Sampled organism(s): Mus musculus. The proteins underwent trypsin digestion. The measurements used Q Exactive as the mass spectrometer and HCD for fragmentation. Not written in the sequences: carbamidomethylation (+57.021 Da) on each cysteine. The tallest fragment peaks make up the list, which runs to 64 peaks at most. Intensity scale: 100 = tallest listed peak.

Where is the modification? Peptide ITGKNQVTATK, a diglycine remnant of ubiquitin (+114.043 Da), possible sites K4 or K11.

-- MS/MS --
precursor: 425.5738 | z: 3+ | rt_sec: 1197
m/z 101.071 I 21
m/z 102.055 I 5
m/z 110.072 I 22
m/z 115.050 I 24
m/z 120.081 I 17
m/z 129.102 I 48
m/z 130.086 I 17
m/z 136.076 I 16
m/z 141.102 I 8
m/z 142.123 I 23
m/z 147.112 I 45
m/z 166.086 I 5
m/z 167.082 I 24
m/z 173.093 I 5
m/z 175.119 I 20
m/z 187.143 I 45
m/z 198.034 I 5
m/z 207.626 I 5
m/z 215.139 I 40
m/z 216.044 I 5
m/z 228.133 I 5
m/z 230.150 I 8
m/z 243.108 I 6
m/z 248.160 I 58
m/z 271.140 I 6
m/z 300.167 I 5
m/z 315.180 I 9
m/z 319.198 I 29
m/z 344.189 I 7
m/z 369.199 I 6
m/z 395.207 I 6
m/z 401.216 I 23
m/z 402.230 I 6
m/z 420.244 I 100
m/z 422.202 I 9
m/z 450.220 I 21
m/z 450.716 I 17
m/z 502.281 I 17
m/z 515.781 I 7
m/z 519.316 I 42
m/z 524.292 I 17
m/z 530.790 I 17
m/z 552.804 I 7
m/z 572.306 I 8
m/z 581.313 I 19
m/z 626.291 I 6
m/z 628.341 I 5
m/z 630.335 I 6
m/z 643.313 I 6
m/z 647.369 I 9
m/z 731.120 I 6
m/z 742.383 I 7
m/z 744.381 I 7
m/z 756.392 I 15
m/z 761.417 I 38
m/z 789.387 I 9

It is on K4, making the peptide ITGK[+114.0429]NQVTATK. The ions y1+ at 147.112, y2+ at 248.160 and y4+ at 420.244 fit K4 and not K11.

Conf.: secure
Annotation: y4+ = 420.244; y2+ = 248.160; y1-H2O+ = 129.102; y1+ = 147.112; a2+ = 187.143; y5+ = 519.316; b2+ = 215.139; y7+ = 761.417; y3+ = 319.198; internal-TGK[+114.0429] = 401.216; Q immonium = 101.071; y10++ = 581.313; y1-NH3+ = 130.086; y9++ = 530.790; y8++ = 502.281; b6+ = 756.392; y6-H2O++ = 315.180; y6+ = 647.369; y10-H2O++ = 572.306; y2-H2O+ = 230.150; y7-NH3+ = 744.381; internal-NQ = 243.108; y4-H2O+ = 402.230; b5+ = 628.341; internal-GK[+114.0429] = 300.167; internal-TA = 173.093; internal-QV = 228.133